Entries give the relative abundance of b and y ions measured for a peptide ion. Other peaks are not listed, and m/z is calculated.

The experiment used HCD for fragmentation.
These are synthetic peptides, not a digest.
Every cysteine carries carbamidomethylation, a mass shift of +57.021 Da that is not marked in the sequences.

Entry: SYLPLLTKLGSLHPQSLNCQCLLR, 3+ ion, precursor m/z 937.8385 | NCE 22
175.119|13 y1,
251.103|56 b2,
364.187|38 b3,
687.408|13 b6,
694.842|90 y11^2+,
712.419|33 b13^2+,
863.430|25 y14^2+,
891.941|40 y15^2+,
948.483|18 y16^2+,
1012.530|23 y17^2+,
1063.054|47 y18^2+,
1119.596|18 y19^2+,
1224.664|100 y21^2+,
1388.677|23 y11,
1423.831|18 b13

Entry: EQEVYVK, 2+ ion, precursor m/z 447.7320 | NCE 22
147.113|29 y1,
246.181|30 y2,
258.108|6 b2,
319.181|1 y5^2+,
383.211|2 y6^2+,
387.151|1 b3,
409.245|100 y3,
486.219|1 b4,
508.313|29 y4,
637.356|59 y5,
649.283|1 b5,
765.414|2 y6

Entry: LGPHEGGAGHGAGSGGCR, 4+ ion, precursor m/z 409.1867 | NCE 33
168.078|1 y2^2+,
171.113|10 b2,
175.119|15 y1,
196.589|4 y3^2+,
335.150|6 y2,
392.171|13 y3,
405.224|2 b4,
429.685|28 y9^2+,
449.193|26 y4,
456.194|36 y15^3+,
457.217|3 b10^2+,
458.196|5 y10^2+,
485.728|8 b11^2+,
488.545|9 y16^3+,
493.715|4 y11^2+,
507.552|17 y17^3+,
521.247|3 b12^2+,
522.225|7 y12^2+,
536.225|16 y5,
550.736|33 y13^2+,
593.246|54 y6,
615.257|23 y14^2+,
664.283|38 y7,
683.787|23 y15^2+,
721.305|100 y8,
732.313|2 y16^2+,
776.369|3 b9,
858.364|5 y9,
915.385|3 y10,
1043.444|2 y12,
1100.465|4 y13

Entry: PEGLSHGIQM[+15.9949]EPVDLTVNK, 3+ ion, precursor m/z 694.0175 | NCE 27
147.113|9 y1,
227.103|34 b2,
261.156|35 y2,
284.124|7 b3,
311.153|2 b6^2+,
339.664|11 b7^2+,
360.224|12 y3,
396.206|10 b8^2+,
397.208|6 b4,
443.256|47 y8^2+,
460.235|42 b9^2+,
461.272|14 y4,
484.240|4 b5,
533.753|37 b10^2+,
574.356|17 y5,
581.295|7 y10^2+,
598.274|84 b11^2+,
621.299|15 b6,
645.324|15 y11^2+,
646.801|15 b12^2+,
678.321|14 b7,
689.383|28 y6,
696.335|9 b13^2+,
730.377|3 y13^2+,
753.848|23 b14^2+,
788.451|12 y7,
791.405|26 b8,
798.906|7 y14^2+,
810.390|8 b15^2+,
842.422|9 y15^2+,
860.914|7 b16^2+,
885.504|100 y8,
910.448|3 b17^2+,
919.463|21 b9,
927.475|50 y17^2+,
991.996|30 y18^2+,
1014.547|18 y9,
1066.499|5 b10,
1161.582|11 y10,
1195.541|16 b11,
1289.641|4 y11,
1459.746|2 y13

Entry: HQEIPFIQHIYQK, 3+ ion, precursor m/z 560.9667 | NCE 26
147.113|30 y1,
266.125|38 b2,
275.171|8 y2,
303.156|41 b5^2+,
344.692|25 y5^2+,
376.690|3 b6^2+,
395.167|19 b3,
408.722|9 y6^2+,
433.232|9 b7^2+,
438.235|36 y3,
465.264|12 y7^2+,
497.261|4 b8^2+,
508.251|78 b4,
551.319|29 y4,
565.791|60 b9^2+,
587.324|68 y9^2+,
605.304|4 b5,
622.333|48 b10^2+,
643.866|14 y10^2+,
688.378|62 y5,
703.864|47 b11^2+,
708.388|24 y11^2+,
752.373|100 b6,
767.894|36 b12^2+,
772.417|26 y12^2+,
816.436|47 y6,
865.457|27 b7,
929.520|19 y7,
993.515|28 b8,
1076.589|6 y8,
1173.641|26 y9

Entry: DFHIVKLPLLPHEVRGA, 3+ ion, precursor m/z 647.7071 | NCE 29
263.103|1 b2,
303.178|2 y3,
334.677|16 y6^2+,
383.204|100 y7^2+,
400.162|42 b3,
402.246|8 y4,
427.250|3 b7^2+,
439.746|9 y8^2+,
475.777|7 b8^2+,
513.246|23 b4,
531.289|11 y5,
532.319|18 b9^2+,
544.814|19 y10^2+,
588.861|24 b10^2+,
601.356|10 y11^2+,
612.314|16 b5,
637.387|3 b11^2+,
665.404|13 y12^2+,
668.347|13 y6,
705.916|2 b12^2+,
714.938|22 y13^2+,
740.409|4 b6,
765.400|83 y7,
770.438|2 b13^2+,
771.480|13 y14^2+,
840.009|3 y15^2+,
853.493|10 b7,
878.484|7 y8,
991.568|2 y9,
1063.630|5 b9,
1088.621|12 y10,
1176.714|11 b10,
1201.705|1 y11

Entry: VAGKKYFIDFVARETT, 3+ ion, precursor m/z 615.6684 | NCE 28
120.066|54 y1,
171.113|32 b2,
221.113|10 y2,
228.134|3 b3,
338.685|6 y6^2+,
454.274|14 b8^2+,
484.324|4 b5,
506.257|11 y4,
511.787|39 b9^2+,
577.294|100 y5,
585.321|27 b10^2+,
634.856|9 b11^2+,
676.362|67 y6,
745.388|8 y12^2+,
794.456|12 b7,
812.946|16 b14^2+,
823.431|57 y7,
837.946|44 y14^2+,
863.470|20 b15^2+,
873.465|33 y15^2+,
907.540|9 b8,
938.458|72 y8,
1022.567|9 b9,
1051.542|6 y9,
1198.610|5 y10

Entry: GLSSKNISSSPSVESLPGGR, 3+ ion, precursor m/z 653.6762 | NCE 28
171.113|7 b2,
175.119|2 y1,
193.611|7 y4^2+,
232.140|1 y2,
250.153|1 y5^2+,
258.145|3 b3,
289.162|4 y3,
386.215|100 y4,
394.219|2 b8^2+,
407.725|2 y8^2+,
473.272|2 b5,
481.251|2 b10^2+,
499.299|20 y5,
499.767|70 y10^2+,
529.777|2 b11^2+,
543.283|6 y11^2+,
573.293|4 b12^2+,
586.331|65 y6,
622.828|3 b13^2+,
630.315|1 y13^2+,
687.349|3 b14^2+,
700.399|15 b7,
715.373|76 y7,
730.865|3 b15^2+,
787.431|13 b8,
814.442|23 y8,
851.442|2 y17^2+,
874.463|10 b9,
894.958|7 y18^2+,
901.474|25 y9,
961.495|40 b10,
998.527|31 y10,
1085.559|2 y11,
1145.580|6 b12,
1172.591|2 y12,
1244.648|3 b13,
1259.623|1 y13

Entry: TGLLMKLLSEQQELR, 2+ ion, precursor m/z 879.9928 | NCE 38
159.076|13 b2,
175.119|16 y1,
272.160|100 b3,
288.203|21 y2,
385.245|25 b4,
417.246|3 y3,
516.285|6 b5,
545.304|5 y4,
622.354|5 y10^2+,
644.380|3 b6,
673.363|19 y5,
687.874|1 y11^2+,
744.416|1 y12^2+,
757.464|12 b7,
802.405|11 y6,
870.548|3 b8,
889.437|56 y7,
1002.521|70 y8,
1086.623|1 b10,
1115.605|79 y9,
1243.700|51 y10,
1374.741|35 y11,
1471.782|1 b13,
1487.825|7 y12

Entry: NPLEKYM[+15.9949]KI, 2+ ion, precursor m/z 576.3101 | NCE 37
132.102|40 y1,
212.103|65 b2,
260.197|74 y2,
325.187|53 b3,
407.232|56 y3,
454.230|35 b4,
519.289|96 y8^2+,
570.296|73 y4,
698.391|55 y5,
827.433|100 y6,
940.517|59 y7

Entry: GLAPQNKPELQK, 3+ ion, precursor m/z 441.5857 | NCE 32
147.113|17 y1,
171.113|100 b2,
242.150|17 b3,
259.153|1 y4^2+,
275.171|8 y2,
307.679|5 y5^2+,
355.203|2 b7^2+,
371.727|1 y6^2+,
388.255|12 y3,
428.748|5 y7^2+,
468.251|20 b9^2+,
492.777|10 y8^2+,
517.298|3 y4,
524.793|2 b10^2+,
541.304|94 y9^2+,
576.822|31 y10^2+,
614.351|40 y5,
709.399|1 b7,
742.446|7 y6,
856.489|19 y7,
935.495|3 b9,
984.547|6 y8,
1081.600|1 y9

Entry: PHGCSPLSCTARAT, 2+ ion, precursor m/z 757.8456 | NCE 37
120.066|1 y1,
235.119|99 b2,
292.140|10 b3,
347.204|3 y3,
418.241|2 y4,
519.289|2 y5,
539.203|5 b5,
640.790|3 y12^2+,
679.319|7 y6,
709.319|42 y13^2+,
749.340|6 b7,
766.351|15 y7,
879.435|4 y8,
976.488|58 y9,
1063.520|27 y10,
1223.551|23 y11,
1280.572|100 y12,
1417.631|2 y13

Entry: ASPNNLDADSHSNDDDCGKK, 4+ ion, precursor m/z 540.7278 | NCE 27
147.113|3 y1,
159.076|20 b2,
246.634|5 y4^2+,
304.147|6 y5^2+,
332.229|1 y3,
361.661|3 y6^2+,
421.507|13 y11^3+,
483.528|6 y13^3+,
484.215|4 b5,
492.260|4 y4,
519.711|4 y9^2+,
521.871|3 y14^3+,
559.565|2 y15^3+,
588.241|3 y10^2+,
597.580|2 y16^3+,
607.287|3 y5,
631.757|11 y11^2+,
635.594|3 y17^3+,
662.282|13 b13^2+,
667.945|100 y18^3+,
689.270|5 y12^2+,
724.789|9 y13^2+,
782.302|22 y14^2+,
838.844|5 y15^2+,
895.866|6 y16^2+,
951.384|2 y8,
952.887|4 y17^2+

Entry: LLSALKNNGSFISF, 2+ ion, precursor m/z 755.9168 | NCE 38
166.086|97 y1,
227.175|61 b2,
253.118|100 y2,
314.207|20 b3,
366.202|4 y3,
385.245|27 b4,
498.329|9 b5,
626.424|4 b6,
740.466|4 b7,
854.509|3 b8,
911.531|6 b9,
998.563|17 b10,
1013.505|5 y9,
1145.631|10 b11,
1284.658|2 y12